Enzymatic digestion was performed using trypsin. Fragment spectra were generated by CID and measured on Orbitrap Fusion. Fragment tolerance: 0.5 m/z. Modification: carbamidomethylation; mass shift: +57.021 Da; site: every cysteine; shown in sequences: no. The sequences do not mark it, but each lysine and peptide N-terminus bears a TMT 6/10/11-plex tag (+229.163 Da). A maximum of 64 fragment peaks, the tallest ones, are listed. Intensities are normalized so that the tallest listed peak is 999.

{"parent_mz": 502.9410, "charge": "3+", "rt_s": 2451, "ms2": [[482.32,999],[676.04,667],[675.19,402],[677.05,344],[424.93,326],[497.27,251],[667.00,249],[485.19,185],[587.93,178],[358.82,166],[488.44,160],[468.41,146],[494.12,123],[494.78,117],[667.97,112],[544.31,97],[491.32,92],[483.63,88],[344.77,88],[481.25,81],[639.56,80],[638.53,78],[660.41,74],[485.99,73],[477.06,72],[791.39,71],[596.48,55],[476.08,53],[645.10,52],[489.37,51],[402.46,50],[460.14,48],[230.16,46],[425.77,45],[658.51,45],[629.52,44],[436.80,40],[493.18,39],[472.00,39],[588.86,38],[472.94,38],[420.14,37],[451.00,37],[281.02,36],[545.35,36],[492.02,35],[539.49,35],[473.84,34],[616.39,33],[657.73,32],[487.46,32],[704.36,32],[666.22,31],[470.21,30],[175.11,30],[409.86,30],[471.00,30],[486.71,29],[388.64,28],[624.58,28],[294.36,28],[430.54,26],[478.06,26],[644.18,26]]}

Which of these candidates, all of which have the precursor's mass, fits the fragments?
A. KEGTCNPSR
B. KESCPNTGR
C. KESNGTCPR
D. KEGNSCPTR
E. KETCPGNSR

Best fit: B
Matching the b and y ions to the spectrum gives 6 for A, 11 for B, 8 for C, 7 for D and 6 for E.

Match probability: 0.99
Matched peaks: y_1 = 175.11, b_2(2+) = 358.82, b_4(2+) = 482.32, p-H2O(3+) = 497.27, y_5 = 544.31, y_5+i = 545.35, b_6(2+) = 587.93, b_8(2+) = 667.00, y_6 = 704.36, y_7 = 791.39